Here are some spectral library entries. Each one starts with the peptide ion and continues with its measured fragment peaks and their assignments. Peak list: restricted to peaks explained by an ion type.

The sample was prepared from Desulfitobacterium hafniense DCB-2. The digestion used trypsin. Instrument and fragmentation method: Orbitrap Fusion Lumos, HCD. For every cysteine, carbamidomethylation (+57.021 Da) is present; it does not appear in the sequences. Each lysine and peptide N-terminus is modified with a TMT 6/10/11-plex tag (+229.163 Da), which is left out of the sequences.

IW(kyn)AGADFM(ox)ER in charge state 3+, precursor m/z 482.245
- x=102.056 y=10 [imm. E]
- x=120.081 y=22 [imm. F]
- x=158.093 y=6 [y1-NH3]
- x=175.120 y=21 [y1]
- x=230.172 y=100 [whole tag]
- x=286.153 y=6 [y2-H2O]
- x=304.163 y=12 [y2]
- x=315.262 y=18 [a1]
- x=343.257 y=34 [b1]
- x=387.201 y=12 [y3-CH4SO]
- x=451.200 y=15 [y3]
- x=533.333 y=16 [b2]
- x=534.271 y=38 [y4-CH4SO]
- x=598.269 y=11 [y4]
- x=604.371 y=6 [b3]
- x=649.298 y=29 [y5-CH4SO]
- x=661.392 y=15 [b4]
- x=713.297 y=12 [y5]
- x=720.336 y=7 [y6-CH4SO]
- x=777.358 y=14 [y7-CH4SO]
- x=848.395 y=10 [y8-CH4SO]
Confidence in the match: fairly confident, 90%

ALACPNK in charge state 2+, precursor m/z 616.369
- x=133.044 y=5 [imm. C(cam)]
- x=185.130 y=1 [internal-LA]
- x=212.104 y=2 [internal-PN]
- x=230.172 y=100 [whole tag]
- x=232.077 y=1 [internal-AC]
- x=258.092 y=1 [internal-CP]
- x=273.214 y=27 [a1]
- x=301.209 y=57 [b1]
- x=345.162 y=2 [internal-LAC]
- x=372.136 y=2 [internal-CPN]
- x=376.278 y=23 [y1]
- x=386.299 y=15 [a2]
- x=414.294 y=45 [b2]
- x=457.337 y=8 [a3]
- x=473.296 y=3 [y2-NH3]
- x=485.332 y=37 [b3]
- x=490.322 y=9 [y2]
- x=569.365 y=2 [y3-H2O]
- x=570.350 y=2 [y3-NH3]
- x=587.376 y=63 [y3]
- x=645.364 y=27 [b4]
- x=730.382 y=4 [y4-NH3]
- x=747.408 y=24 [y4]
- x=818.445 y=18 [y5]
- x=828.466 y=1 [a6]
- x=856.461 y=5 [b6]
- x=931.530 y=12 [y6]
Confidence in the match: confident, 99%

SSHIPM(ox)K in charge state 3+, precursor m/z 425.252
- x=110.072 y=44 [imm. H]
- x=230.172 y=51 [whole tag]
- x=245.097 y=3 [internal-PM(ox)]
- x=271.152 y=12 [b3^2]
- x=278.688 y=20 [y3-CH4SO^2]
- x=289.209 y=6 [a1]
- x=310.688 y=19 [y3^2]
- x=317.204 y=30 [b1]
- x=376.242 y=28 [a2]
- x=376.278 y=62 [y1]
- x=386.226 y=19 [b2-H2O]
- x=404.237 y=98 [b2]
- x=459.316 y=74 [y2-CH4SO]
- x=505.304 y=4 [y2-H2O]
- x=513.302 y=90 [a3]
- x=523.286 y=15 [b3-H2O]
- x=523.315 y=23 [y2]
- x=541.297 y=100 [b3]
- x=556.369 y=87 [y3-CH4SO]
- x=620.368 y=13 [y3]
- x=626.386 y=6 [a4]
- x=654.381 y=4 [b4]
Confidence in the match: confident, 99%

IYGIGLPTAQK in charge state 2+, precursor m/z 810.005
- x=181.098 y=2 [internal-PT-H2O]
- x=199.109 y=3 [internal-PT]
- x=230.172 y=100 [whole tag]
- x=252.135 y=3 [internal-PTA-H2O]
- x=270.146 y=3 [internal-PTA]
- x=315.262 y=27 [a1]
- x=343.257 y=32 [b1]
- x=376.279 y=21 [y1]
- x=391.200 y=3 [internal-YGIG]
- x=398.206 y=2 [internal-PTAQ]
- x=486.326 y=2 [y2-H2O]
- x=487.310 y=2 [y2-NH3]
- x=504.338 y=14 [y2]
- x=506.321 y=16 [b2]
- x=535.349 y=2 [a3]
- x=563.343 y=31 [b3]
- x=575.375 y=13 [y3]
- x=648.433 y=12 [a4]
- x=676.426 y=17 [b4]
- x=733.449 y=43 [b5]
- x=755.464 y=3 [y5-H2O]
- x=756.450 y=2 [y5-NH3]
- x=773.476 y=58 [y5]
- x=818.538 y=11 [a6]
- x=846.533 y=21 [b6]
- x=886.562 y=3 [y6]
- x=943.582 y=17 [b7]
- x=1044.631 y=3 [b8]
- x=1056.665 y=2 [y8]
- x=1113.689 y=6 [y9]
- x=1276.750 y=11 [y10]
Confidence in the match: confident, 99%

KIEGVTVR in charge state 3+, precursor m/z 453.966
- x=158.094 y=22 [y1-NH3]
- x=175.120 y=100 [y1]
- x=230.172 y=67 [whole tag]
- x=257.163 y=13 [y2-NH3]
- x=294.220 y=16 [b1^2]
- x=350.763 y=11 [b2^2]
- x=415.285 y=44 [b3^2]
- x=447.963 y=53 [p-H2O^3]
- x=448.297 y=66 [p-H2O^3+i]
- x=513.318 y=31 [y5-H2O]
- x=534.849 y=6 [b6-H2O^2]
- x=535.351 y=8 [b6-H2O^2+i]
- x=543.855 y=15 [b6^2]
- x=642.361 y=12 [y6-H2O]
- x=755.446 y=18 [y7-H2O]
Confidence in the match: confident, 98%

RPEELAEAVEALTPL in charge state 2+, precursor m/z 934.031
- x=143.119 y=2 [internal-AV-CO]
- x=157.135 y=2 [internal-LA-CO]
- x=171.114 y=5 [internal-AV]
- x=185.130 y=2 [internal-LA]
- x=199.109 y=4 [internal-TP]
- x=201.088 y=4 [internal-AE]
- x=215.141 y=2 [internal-LT]
- x=229.120 y=4 [internal-VE]
- x=229.156 y=68 [y2]
- x=230.172 y=4 [whole tag]
- x=300.158 y=3 [internal-EAV]
- x=330.205 y=7 [y3]
- x=386.275 y=9 [b1]
- x=527.795 y=51 [b7^2]
- x=563.313 y=82 [b8^2]
- x=612.370 y=4 [b3]
- x=612.848 y=41 [b9^2]
- x=668.364 y=2 [b10-H2O^2]
- x=677.369 y=100 [b10^2]
- x=712.888 y=39 [b11^2]
- x=724.388 y=4 [b4-NH3]
- x=741.414 y=6 [b4]
- x=826.504 y=2 [a5]
- x=837.473 y=4 [b5-NH3]
- x=854.500 y=4 [b5]
- x=897.541 y=3 [a6]
- x=908.511 y=4 [b6-NH3]
- x=925.537 y=6 [b6]
- x=1026.585 y=8 [a7]
- x=1037.554 y=5 [b7-NH3]
- x=1054.580 y=25 [b7]
- x=1097.623 y=8 [a8]
- x=1108.591 y=7 [b8-NH3]
- x=1125.618 y=36 [b8]
- x=1196.693 y=14 [a9]
- x=1207.661 y=4 [b9-NH3]
- x=1224.687 y=10 [b9]
- x=1325.735 y=14 [a10]
- x=1336.705 y=4 [b10-NH3]
- x=1353.730 y=29 [b10]
- x=1396.772 y=13 [a11]
- x=1407.741 y=3 [b11-NH3]
- x=1424.767 y=16 [b11]
- x=1509.857 y=18 [a12]
- x=1537.853 y=5 [b12]
- x=1620.890 y=5 [b13-H2O]
Confidence in the match: confident, 99%